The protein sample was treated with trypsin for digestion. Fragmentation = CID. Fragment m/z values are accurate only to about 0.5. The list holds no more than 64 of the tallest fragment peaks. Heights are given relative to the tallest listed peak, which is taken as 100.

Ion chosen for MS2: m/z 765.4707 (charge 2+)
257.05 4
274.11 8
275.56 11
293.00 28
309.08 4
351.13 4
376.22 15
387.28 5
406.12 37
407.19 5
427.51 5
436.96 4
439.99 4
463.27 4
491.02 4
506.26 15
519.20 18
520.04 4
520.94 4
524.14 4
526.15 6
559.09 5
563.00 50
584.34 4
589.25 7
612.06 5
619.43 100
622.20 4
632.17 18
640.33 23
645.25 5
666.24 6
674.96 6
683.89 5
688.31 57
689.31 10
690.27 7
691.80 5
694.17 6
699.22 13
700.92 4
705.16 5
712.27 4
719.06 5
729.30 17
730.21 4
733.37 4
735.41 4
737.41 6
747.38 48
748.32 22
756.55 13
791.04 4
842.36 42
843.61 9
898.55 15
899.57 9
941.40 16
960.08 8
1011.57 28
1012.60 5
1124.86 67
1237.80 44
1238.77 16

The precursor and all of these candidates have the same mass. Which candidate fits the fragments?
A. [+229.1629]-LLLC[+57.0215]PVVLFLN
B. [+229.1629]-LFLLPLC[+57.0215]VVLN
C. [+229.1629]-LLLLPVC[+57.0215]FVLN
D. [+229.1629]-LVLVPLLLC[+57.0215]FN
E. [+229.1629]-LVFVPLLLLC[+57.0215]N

E, peptide [+229.1629]-LVFVPLLLLC[+57.0215]N. Counting the matched b and y ions gives 2 for A, 0 for B, 0 for C, 2 for D and 12 for E.

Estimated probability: 99%
Fragment assignments: 293.00 -> y2, 406.12 -> y3, 519.20 -> y4, 632.17 -> y5, 842.36 -> y7, 941.40 -> y8, 589.25 -> b3, 688.31 -> b4, 898.55 -> b6, 1011.57 -> b7, 1124.86 -> b8, 1237.80 -> b9, 756.55 -> precursor-18^2+, 407.19 -> y3 isotope, 520.04 -> y4 isotope, 689.31 -> b4 isotope, 899.57 -> b6 isotope, 1012.60 -> b7 isotope, 1238.77 -> b9 isotope